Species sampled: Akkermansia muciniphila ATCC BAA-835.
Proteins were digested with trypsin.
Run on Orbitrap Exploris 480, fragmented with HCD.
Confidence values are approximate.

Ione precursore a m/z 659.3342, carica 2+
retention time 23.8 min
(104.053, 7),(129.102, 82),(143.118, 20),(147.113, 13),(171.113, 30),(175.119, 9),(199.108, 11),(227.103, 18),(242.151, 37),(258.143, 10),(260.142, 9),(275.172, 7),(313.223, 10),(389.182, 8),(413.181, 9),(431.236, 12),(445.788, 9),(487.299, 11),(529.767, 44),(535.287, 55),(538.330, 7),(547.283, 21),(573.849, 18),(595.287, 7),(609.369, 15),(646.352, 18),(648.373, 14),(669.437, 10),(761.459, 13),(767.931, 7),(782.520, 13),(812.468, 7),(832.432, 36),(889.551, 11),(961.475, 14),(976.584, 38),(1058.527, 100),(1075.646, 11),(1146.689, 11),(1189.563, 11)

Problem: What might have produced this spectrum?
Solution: KMPEWVAETAR [0.99]

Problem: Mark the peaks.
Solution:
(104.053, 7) immonium M,(129.102, 82) ?,(143.118, 20) ?,(147.113, 13) ?,(171.113, 30) ?,(175.119, 9) y1,(199.108, 11) ?,(227.103, 18) ?,(242.151, 37) ?,(258.143, 10) ?,(260.142, 9) b2,(275.172, 7) ?,(313.223, 10) ?,(389.182, 8) ?,(413.181, 9) int PEW,(431.236, 12) ?,(445.788, 9) ?,(487.299, 11) ?,(529.767, 44) y9²⁺,(535.287, 55) ?,(538.330, 7) ?,(547.283, 21) y5,(573.849, 18) ?,(595.287, 7) y10²⁺,(609.369, 15) ?,(646.352, 18) y6,(648.373, 14) ?,(669.437, 10) ?,(761.459, 13) ?,(767.931, 7) ?,(782.520, 13) ?,(812.468, 7) ?,(832.432, 36) y7,(889.551, 11) ?,(961.475, 14) y8,(976.584, 38) ?,(1058.527, 100) y9,(1075.646, 11) ?,(1146.689, 11) ?,(1189.563, 11) y10
Probable second peptide in the scan: VAAVSKLLPYQK (2+, m/z 658.90): y1 147.11, b2 171.11, b3 242.15, y2 275.17, y4 535.29, y5 648.37, y6 761.46, y7 889.55, y8 976.58, y9 1075.65, y10 1146.69